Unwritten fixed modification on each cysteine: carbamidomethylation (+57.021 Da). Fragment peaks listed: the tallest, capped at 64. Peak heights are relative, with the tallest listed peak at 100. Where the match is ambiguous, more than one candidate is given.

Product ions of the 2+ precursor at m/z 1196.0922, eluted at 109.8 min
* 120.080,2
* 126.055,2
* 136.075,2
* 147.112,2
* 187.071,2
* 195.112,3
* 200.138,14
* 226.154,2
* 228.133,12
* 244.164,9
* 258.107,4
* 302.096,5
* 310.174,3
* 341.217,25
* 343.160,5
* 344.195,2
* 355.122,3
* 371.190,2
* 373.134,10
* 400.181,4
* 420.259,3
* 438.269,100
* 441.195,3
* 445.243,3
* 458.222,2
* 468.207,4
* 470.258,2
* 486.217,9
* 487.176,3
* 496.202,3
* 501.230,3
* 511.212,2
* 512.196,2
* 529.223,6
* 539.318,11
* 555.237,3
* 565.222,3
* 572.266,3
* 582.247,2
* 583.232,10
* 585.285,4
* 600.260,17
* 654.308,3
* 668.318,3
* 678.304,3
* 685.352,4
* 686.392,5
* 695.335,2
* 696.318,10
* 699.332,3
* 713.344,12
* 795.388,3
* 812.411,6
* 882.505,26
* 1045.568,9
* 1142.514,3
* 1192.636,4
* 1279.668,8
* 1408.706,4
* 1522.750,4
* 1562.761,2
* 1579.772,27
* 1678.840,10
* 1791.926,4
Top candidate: NIDGEALVGNESFYPVFTPPPK [0.99]
Molecular formula: C111H163N25O34
Monoisotopic mass: 2390.1794 Da
Error: -4.0 ppm
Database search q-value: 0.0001
Measured neutral mass: 2390.170 Da
Order taken from the database: N1-I2, P15-F17
Ions assigned:
  147.112 y1
  244.164 y2
  341.217 y3
  438.269 y4
  539.318 y5
  882.505 y8
  1045.568 y9
  1192.636 y10
  1279.668 y11
  1408.706 y12
  1522.750 y13
  1579.772 y14
  1678.840 y15
  1791.926 y16
  228.133 b2
  343.160 b3
  400.181 b4
  529.223 b5
  600.260 b6
  713.344 b7
  812.411 b8
  226.154 y2-H2O
  420.259 y4-H2O
  511.212 b5-H2O
  512.196 b5-NH3
  582.247 b6-H2O
  583.232 b6-NH3
  695.335 b7-H2O
  696.318 b7-NH3
  795.388 b8-NH3
  200.138 a2
  501.230 a5
  572.266 a6
  685.352 a7
  187.071 internal GE
  195.112 internal PP
  258.107 internal GEA
  302.096 internal DGE
  344.195 internal PVF
  371.190 internal GEAL
  373.134 internal DGEA
  445.243 internal PVFT
  120.080 F immonium
  136.075 Y immonium

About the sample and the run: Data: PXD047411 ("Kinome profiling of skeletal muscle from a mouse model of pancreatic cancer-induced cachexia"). The biological source of the sample is Mus musculus. The study examines how pancreatic cancer-induced cachexia changes the active kinome of skeletal muscle. Mice received orthotopic pancreatic cancer cells or a sham surgery. Quadriceps muscle was collected when tumour-bearing mice showed cachexia and was profiled by kinase inhibitor bead enrichment and LC-MS/MS. Sample details: strain: C57BL/6J; material: quadriceps muscle; extract: multiplexed kinase inhibitor bead enrichment. Proteins were proteolysed with trypsin. How were the spectra acquired? On Q Exactive HF, using HCD.